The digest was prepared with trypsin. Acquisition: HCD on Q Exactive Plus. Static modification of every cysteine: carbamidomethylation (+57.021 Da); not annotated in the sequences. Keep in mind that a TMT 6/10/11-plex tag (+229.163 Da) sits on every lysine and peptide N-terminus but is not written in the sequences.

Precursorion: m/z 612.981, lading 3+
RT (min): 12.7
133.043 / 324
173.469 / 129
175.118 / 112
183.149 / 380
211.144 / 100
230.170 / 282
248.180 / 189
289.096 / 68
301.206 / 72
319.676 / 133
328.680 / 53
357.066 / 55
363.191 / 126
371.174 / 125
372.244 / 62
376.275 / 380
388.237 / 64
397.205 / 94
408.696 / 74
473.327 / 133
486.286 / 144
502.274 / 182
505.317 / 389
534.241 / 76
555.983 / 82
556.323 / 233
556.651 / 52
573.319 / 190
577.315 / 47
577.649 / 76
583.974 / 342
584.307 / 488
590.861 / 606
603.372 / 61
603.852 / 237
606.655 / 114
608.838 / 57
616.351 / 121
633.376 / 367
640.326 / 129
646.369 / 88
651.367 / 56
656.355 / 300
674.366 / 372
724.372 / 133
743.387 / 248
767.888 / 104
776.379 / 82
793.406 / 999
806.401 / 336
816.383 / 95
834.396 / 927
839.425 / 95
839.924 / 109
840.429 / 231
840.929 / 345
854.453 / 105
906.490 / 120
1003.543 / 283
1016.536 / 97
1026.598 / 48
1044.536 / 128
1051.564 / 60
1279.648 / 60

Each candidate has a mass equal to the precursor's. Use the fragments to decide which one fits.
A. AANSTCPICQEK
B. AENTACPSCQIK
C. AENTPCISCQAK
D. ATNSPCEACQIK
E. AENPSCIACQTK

It's A: AANSTCPICQEK. Counting the matched b and y ions gives 15 for A, 2 for B, 2 for C, 2 for D and 2 for E.

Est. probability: 99%
Fragment annotation:
793.406	y4
834.396	b6
505.317	y2
183.149	int. PI-CO
376.275	y1
674.366	b5
633.376	y3
806.401	a6
133.043	immonium C(cam)
656.355	b5-H2O
1003.543	y6
230.170	tag ion
573.319	b4
502.274	y6^2
486.286	b3
1044.536	b8
371.174	int. CPI
616.351	y3-NH3
906.490	y5
211.144	int. PI
1016.536	a8
816.383	b6-H2O
397.205	y4^2
646.369	a5
776.379	y4-NH3
301.206	b1
289.096	int. CQ
372.244	b2